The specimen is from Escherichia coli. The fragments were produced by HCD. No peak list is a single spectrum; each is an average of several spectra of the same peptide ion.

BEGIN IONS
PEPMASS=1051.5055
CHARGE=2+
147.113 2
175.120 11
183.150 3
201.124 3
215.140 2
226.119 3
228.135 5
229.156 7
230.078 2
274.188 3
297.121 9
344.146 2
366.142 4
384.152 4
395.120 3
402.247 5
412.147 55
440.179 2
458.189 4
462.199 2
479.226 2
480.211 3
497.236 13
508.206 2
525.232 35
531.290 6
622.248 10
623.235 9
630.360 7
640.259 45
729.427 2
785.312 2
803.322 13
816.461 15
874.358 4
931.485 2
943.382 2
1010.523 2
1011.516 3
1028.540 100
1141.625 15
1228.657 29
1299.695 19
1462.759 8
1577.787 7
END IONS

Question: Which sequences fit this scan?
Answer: Q[-17.0265]ANDLDYASLPDSVVEQVR - very high, 99%

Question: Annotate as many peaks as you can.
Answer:
m/z 1028.54: y9
m/z 412.15: b4
m/z 640.26: b6
m/z 525.23: b5
m/z 1228.66: y11
m/z 1299.70: y12
m/z 816.46: y7
m/z 1141.63: y10
m/z 497.24: a5
m/z 803.32: b7
m/z 175.12: y1
m/z 622.25: b6-H2O
m/z 623.24: b6-NH3
m/z 297.12: b3
m/z 1462.76: y13
m/z 630.36: y5
m/z 1577.79: y14
m/z 531.29: y4
m/z 228.14: internal QV
m/z 402.25: y3
m/z 874.36: b8
m/z 384.15: a4
m/z 458.19: internal NDLD
m/z 274.19: y2
m/z 201.12: internal SL
m/z 395.12: b4-NH3
m/z 1011.52: y9-NH3
m/z 230.08: internal ND
m/z 508.21: b5-NH3
m/z 729.43: y6
m/z 344.15: internal DLD
m/z 785.31: b7-H2O
m/z 931.49: y8
m/z 943.38: b9-H2O
m/z 1010.52: y9-H2O